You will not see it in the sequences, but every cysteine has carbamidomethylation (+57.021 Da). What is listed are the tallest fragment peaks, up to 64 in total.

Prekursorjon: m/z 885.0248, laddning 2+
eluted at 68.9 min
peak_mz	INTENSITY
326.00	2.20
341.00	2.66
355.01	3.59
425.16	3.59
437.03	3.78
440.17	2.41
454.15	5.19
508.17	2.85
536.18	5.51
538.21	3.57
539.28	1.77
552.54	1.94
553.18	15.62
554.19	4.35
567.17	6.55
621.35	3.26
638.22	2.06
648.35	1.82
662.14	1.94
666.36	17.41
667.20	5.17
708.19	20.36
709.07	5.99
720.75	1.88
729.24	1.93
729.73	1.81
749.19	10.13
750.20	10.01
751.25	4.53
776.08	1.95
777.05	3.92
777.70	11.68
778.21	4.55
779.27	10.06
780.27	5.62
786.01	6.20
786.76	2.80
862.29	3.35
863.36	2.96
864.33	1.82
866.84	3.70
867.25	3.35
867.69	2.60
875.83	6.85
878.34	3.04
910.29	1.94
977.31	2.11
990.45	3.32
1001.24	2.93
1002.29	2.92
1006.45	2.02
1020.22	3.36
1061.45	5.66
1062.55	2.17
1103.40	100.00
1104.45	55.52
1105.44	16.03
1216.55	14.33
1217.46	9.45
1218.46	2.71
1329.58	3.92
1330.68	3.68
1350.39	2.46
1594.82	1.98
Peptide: VVIQLLPQVAPEHVAR
Confidence: 99%
PTMs: none
Molecular formula: C81H137N23O21
Precursor mass error: -0.5 ppm
Matched intensity: 68%
Cleavages seen: 9 of 15
Observed mass: 1768.035 Da
Explained peaks: b4 440.17 | b5-NH3 536.18 | b5 553.18 | b5 isotope 554.19 | a6 638.22 | b6-H2O 648.35 | b6 666.36 | b6 isotope 667.20 | y6 708.19 | y6 isotope 709.07 | y7 779.27 | y7 isotope 780.27 | y14^2 786.01 | precursor-H2O^2 875.83 | y8 878.34 | b9 990.45 | y9 1006.45 | b10 1061.45 | b10 isotope 1062.55 | y10 1103.40 | y10 isotope 1104.45 | y11 1216.55 | y11 isotope 1217.46 | y12 1329.58 | y12 isotope 1330.68 | b15 1594.82

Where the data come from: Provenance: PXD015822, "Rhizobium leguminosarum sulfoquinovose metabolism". This sample is of Rhizobium cf. leguminosarum origin. Sample details: material: whole cell lysate; treatment: sulfoquinovose. Digestion protease: trypsin. The measurements used LTQ Orbitrap Elite as the mass spectrometer and CID for fragmentation. Fragment masses are of low resolution, good to about 0.5 m/z.